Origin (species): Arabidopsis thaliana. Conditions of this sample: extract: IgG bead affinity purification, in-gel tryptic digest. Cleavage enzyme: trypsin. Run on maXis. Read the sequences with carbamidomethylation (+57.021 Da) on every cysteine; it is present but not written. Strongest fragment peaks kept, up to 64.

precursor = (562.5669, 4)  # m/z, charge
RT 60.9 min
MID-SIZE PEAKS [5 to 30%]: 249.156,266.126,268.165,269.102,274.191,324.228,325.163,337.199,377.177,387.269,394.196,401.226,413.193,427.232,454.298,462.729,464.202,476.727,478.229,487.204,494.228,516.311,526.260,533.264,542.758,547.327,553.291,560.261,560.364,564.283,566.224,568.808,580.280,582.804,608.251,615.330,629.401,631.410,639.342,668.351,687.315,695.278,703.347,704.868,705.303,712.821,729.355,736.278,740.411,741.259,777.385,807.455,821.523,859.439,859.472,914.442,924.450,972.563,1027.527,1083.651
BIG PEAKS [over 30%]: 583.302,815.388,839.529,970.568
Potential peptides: {"IVGAHFFSPAHIMPLLEIVR": "highly likely, 85%", "IVGAHFFSPAHLMPLLEIVR": "less likely, 5%"}
Elemental formula: C107H167N27O24S
Matched intensity: 32%
Measured neutral mass: 2246.238 Da
Order not fixed by the main ion series: I1-S8, P9-A10, P14-L15, V19-R20
Fragment assignments under the best match: 274.19 y2; 387.27 y3; 516.31 y4; 629.40 y5; 839.53 y7; 970.57 y8; 1083.65 y9; 859.44 b8; 1027.53 b10; 582.80 b11^2; 639.34 b12^2; 704.87 b13^2; 821.52 y7-18; 324.23 internal-PLL; 413.19 internal-GAHF